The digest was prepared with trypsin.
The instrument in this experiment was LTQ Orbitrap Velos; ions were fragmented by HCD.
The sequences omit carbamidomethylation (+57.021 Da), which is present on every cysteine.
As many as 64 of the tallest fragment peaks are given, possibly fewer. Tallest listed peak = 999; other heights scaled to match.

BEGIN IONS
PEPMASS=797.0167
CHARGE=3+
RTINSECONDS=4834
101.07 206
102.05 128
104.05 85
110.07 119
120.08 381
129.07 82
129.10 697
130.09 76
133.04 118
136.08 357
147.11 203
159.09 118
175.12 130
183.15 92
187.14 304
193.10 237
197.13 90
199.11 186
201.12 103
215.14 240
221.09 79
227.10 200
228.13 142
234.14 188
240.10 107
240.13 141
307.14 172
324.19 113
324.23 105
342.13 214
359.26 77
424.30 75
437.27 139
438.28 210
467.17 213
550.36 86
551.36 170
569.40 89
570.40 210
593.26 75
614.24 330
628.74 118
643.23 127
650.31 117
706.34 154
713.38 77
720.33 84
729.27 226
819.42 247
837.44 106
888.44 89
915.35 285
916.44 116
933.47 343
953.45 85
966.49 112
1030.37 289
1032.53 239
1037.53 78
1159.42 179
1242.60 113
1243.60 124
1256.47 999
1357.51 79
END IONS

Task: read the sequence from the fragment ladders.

At charge 3+, a precursor m/z of 797.0167 gives a neutral mass of 2388.028 Da.

y-ion ladder, read starting at the C-terminus, from H2O plus a proton (19.018):
y1 147.11: +128.09 = K
y2 307.14: +160.03 = C(+57.02)
y3 467.17: +160.03 = C(+57.02)
y4 614.24: +147.07 = F
y5 729.27: +115.03 = D
y6 915.35: +186.08 = W
y7 1030.37: +115.02 = D
y8 1159.42: +129.05 = E
y9 1256.47: +97.05 = P
y10 1357.51: +101.04 = T
Delta mass, final y ion to intact peptide (MH+): 1031.53 = a gap of unknown composition

b series (read from the N-terminus; start 1.007, a proton):
b2 221.09: +220.08 = a gap that could be G + Y
b ion 593.26: +372.17 = a mass that would fit W + W
b ion 706.34: +113.08 = L/I
b ion 819.42: +113.08 = L/I
b ion 933.47: +114.05 = N
b ion 1032.53: +99.06 = V

From these steps alone: (220.08 Da)(372.17 Da)LLNVTPEDWDFCCK. Any L could be I.

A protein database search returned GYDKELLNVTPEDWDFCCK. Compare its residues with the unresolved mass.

Gap 220.08 -> GY (220.085)
Gap 372.17 -> DKE (372.164)
The whole peptide comes to 2388.040 Da, against 2388.028 measured.

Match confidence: 99%
Ion assignments:
y9 1256.47
y1-18 129.10
imm. F 120.08
imm. Y 136.08
b8 933.47
y4 614.24
y7 1030.37
y6 915.35
b7 819.42
b9 1032.53
a2 193.10
y5 729.27
internal-PED 342.13
y3 467.17
y1 147.11
internal-PE 227.10
internal-TP 199.11
y8 1159.42
y2 307.14
b6 706.34
internal-LN 228.13
imm. E 102.05
internal-PEDWD 643.23
imm. C(cam) 133.04
imm. W 159.09
y9^2+ 628.74
b8-17 916.44
internal-VT 201.12
y10 1357.51
b2 221.09
y1-17 130.09
b5 593.26